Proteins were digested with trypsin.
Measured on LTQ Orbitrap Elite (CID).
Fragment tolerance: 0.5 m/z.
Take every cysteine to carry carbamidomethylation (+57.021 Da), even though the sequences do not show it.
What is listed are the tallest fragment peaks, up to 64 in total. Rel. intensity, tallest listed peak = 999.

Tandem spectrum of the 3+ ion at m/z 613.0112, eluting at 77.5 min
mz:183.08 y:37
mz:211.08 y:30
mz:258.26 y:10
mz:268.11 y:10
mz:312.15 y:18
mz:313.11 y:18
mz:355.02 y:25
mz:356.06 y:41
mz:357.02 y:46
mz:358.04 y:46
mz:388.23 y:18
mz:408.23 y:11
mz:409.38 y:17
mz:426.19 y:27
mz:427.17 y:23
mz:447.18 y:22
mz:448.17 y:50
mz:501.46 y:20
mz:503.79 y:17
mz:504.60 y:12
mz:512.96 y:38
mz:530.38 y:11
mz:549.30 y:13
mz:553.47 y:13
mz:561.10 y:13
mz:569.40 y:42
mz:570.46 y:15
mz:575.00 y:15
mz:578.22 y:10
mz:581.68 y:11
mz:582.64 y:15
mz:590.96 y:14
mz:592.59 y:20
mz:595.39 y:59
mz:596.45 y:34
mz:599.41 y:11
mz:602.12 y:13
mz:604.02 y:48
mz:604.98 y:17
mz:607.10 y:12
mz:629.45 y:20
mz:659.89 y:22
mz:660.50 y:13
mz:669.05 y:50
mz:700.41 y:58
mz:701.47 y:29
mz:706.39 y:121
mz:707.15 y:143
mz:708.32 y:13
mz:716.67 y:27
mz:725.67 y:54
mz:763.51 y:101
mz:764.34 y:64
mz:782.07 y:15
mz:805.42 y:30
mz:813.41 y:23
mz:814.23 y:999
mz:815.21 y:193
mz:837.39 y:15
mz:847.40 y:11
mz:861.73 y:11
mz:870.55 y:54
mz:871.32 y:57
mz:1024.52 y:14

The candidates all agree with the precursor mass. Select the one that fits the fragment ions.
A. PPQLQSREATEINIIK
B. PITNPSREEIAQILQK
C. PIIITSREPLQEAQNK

B (PITNPSREEIAQILQK). b and y ions matched in the spectrum: 3 for A, 20 for B and 7 for C.

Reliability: secure, 99%
What each peak is:
a2: 183.08
b2: 211.08
b4: 426.19
b8^2+: 448.17
y4: 501.46
b9^2+: 512.96
b10^2+: 569.40
b12-H2O^2+: 659.89
b12^2+: 669.05
y6: 700.41
y6 M+1: 701.47
y12^2+: 706.39
b13^2+: 725.67
y13^2+: 763.51
y7: 813.41
y14^2+: 814.23
y15^2+: 870.55